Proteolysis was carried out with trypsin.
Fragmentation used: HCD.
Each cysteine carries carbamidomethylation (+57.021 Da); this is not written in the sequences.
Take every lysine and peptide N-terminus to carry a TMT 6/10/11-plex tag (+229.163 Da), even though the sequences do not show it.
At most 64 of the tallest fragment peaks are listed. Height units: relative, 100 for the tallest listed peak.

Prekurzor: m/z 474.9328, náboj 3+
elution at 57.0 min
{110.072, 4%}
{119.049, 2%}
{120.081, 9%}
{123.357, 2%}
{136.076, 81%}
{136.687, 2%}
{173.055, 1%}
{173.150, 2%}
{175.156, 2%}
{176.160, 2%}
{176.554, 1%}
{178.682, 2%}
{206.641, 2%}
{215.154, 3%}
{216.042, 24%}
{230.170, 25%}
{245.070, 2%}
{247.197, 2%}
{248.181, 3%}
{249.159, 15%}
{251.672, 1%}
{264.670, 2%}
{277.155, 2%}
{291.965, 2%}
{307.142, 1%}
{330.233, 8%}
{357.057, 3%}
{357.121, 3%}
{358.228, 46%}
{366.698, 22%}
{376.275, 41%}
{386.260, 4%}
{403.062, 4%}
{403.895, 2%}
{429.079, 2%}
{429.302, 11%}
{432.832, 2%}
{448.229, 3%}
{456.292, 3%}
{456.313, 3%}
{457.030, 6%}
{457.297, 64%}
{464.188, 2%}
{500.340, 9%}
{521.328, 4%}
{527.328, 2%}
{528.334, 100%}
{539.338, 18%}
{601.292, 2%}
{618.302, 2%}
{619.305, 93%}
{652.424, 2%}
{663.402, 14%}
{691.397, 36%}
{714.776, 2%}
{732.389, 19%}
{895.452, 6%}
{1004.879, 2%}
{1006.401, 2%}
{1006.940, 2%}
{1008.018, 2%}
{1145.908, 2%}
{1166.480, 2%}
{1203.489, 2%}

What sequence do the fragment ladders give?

The neutral mass is 1421.777 Da for the 3+ precursor at m/z 474.9328.

y series read C-terminus first; origin at water plus a proton (19.018):
y1 376.275: +357.257 = K(+229.16)
y2 619.305: +243.030 = Y(+79.97)
y3 732.389: +113.084 = L/I
y4 895.452: +163.063 = Y
From: last y ion; to: whole peptide (MH+); difference: 527.33 = a gap that this step does not resolve

b-ion series, N-terminus onward, starting at 1.007 (a proton):
b1 358.228: +357.221 = Q with the terminal +229.16
b2 457.297: +99.069 = V
b3 528.334: +71.037 = A
b4 691.397: +163.063 = Y
Subtract the last b ion from the whole peptide (MH+, less water): 713.38 = a gap that this step does not resolve

Peptide match QVAYIY[Phospho]K; calc. mass 1421.773 Da. Caveat: nothing in these steps tells L from I.

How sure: confident, 99%
Annotated peaks:
  136.08 imm Y
  216.04 imm Y(ph)
  230.17 tag ion
  249.16 YI-CO internal
  277.16 YI internal
  330.23 a1
  357.12 IY[Phospho] internal
  358.23 b1
  366.70 y3^2
  376.28 y1
  429.30 a2
  448.23 y4^2
  457.30 b2
  500.34 a3
  528.33 b3
  601.29 y2-H2O
  619.31 y2
  663.40 a4
  691.40 b4
  732.39 y3
  895.45 y4